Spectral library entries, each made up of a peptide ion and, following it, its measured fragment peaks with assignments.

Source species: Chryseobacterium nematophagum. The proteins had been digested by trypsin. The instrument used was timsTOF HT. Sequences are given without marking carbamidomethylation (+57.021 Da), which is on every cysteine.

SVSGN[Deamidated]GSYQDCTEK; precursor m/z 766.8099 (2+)
317.11 3
503.21 6 b6
515.71 3 y8^2+
537.23 6 y4
540.23 4
540.70 3
544.73 3
549.20 5
601.74 10 y10^2+
642.25 4
652.26 5 y5
665.26 11
667.24 3
673.74 3
674.76 7
680.78 3
723.80 3
749.30 4
757.32 3
762.56 6
780.32 12 y6
881.35 5 b9
934.94 5
944.41 4
970.32 3
982.93 3
1030.41 10 y8
1087.43 12 y9
1139.42 4 b11-17
1202.43 5
1203.46 6
1259.46 7
1259.48 38 y11
1328.49 25 y12-18
1346.49 5
1346.52 100 y12
1349.56 3
1512.79 9
1515.59 27
1532.63 57
How sure: 98%

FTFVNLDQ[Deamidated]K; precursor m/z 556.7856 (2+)
247.14 6 int FV
259.28 5
298.14 7
301.12 6
329.19 7
344.17 8
361.19 7
378.18 15 b3-18
378.18 6
387.20 12
391.19 9 y3
422.22 5
443.23 5
469.23 6
473.22 6
490.29 5
504.26 7 y4
504.27 10
509.30 8
514.30 5
526.27 6
534.80 5
548.28 6
601.21 5
601.28 7 y5-17
611.33 5
618.31 27 y5
619.32 11
619.34 6
703.28 7
717.38 59 y6
718.41 6
748.41 8
783.42 6
847.44 6
864.45 100 y7
865.43 7
931.48 5
965.49 20 y8
976.50 6
How sure: 95%

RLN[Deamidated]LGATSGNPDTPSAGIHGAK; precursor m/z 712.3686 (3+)
412.23 7 y4
555.32 10 b5
582.34 6 y6
590.29 7 b12-18^2+
590.78 9 b12-17^2+
626.36 12 b6
653.37 9 y7
677.84 8
727.41 17 b7
740.41 14 y8
740.41 6
814.44 6 b8
837.44 8
837.46 100 y9
849.44 6
871.45 8
871.46 16 b9
888.49 8
906.46 14
920.50 10 y10-18
938.50 22 y10
985.51 33 b10
986.49 12
1053.53 11 y11
1069.53 9
1132.58 16 y12-18
1150.57 9
1150.59 48 y12
1209.58 6
1235.59 5
1281.61 7 b13-17
1298.63 14 b13
1380.70 7
1422.70 15
1423.79 9
1425.70 60
1425.75 6
2100.06 18
2117.06 36
2135.09 15 parent
How sure: 95%